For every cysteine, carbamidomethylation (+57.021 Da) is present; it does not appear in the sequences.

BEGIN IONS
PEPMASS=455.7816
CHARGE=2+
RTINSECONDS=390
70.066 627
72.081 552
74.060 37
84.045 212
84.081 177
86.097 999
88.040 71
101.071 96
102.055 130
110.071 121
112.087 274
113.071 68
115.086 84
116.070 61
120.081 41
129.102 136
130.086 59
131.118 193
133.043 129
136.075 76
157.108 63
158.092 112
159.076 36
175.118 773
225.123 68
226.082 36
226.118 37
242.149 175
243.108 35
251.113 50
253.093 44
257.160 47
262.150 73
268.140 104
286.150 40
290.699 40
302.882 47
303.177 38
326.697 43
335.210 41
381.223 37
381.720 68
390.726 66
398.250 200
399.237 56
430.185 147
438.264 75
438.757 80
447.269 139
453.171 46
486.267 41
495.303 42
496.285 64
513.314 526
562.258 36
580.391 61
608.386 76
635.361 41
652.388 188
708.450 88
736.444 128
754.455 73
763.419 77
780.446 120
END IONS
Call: LQRPQLR
Confidence in the match: leaning
Could also be: LQRPLQR [doubtful]
The peaks leave doubt about the order of one residue pair.
Marked peaks (top candidate): 70.07 is immonium P, 84.05 is immonium Q-NH3, 86.10 is immonium L/I, 101.07 is immonium Q, 112.09 is immonium R-NH3, 157.11 is y1-H2O+, 158.09 is y1-NH3+, 175.12 is y1+, 225.12 is b2-NH3+, 226.12 is PQ internal, 242.15 is b2+, 257.16 is y4++, 303.18 is b5-H2O++, 326.70 is y5-NH3++, 335.21 is y5++, 381.22 is b3-NH3+, 390.73 is y6-NH3++, 398.25 is b3+, 399.24 is y6++, 447.27 is p-NH3++, 495.30 is b4+, 496.29 is y4-NH3+, 513.31 is y4+, 652.39 is y5-NH3+, 708.45 is a6+, 736.44 is b6+, 780.45 is y6-NH3+

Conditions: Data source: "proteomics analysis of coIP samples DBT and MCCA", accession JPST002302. Organism(s): Mus musculus. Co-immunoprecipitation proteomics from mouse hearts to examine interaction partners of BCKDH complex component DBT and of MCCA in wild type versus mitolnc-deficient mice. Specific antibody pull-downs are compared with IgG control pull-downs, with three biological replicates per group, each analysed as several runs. Protease: trypsin. Setup: Q Exactive, HCD.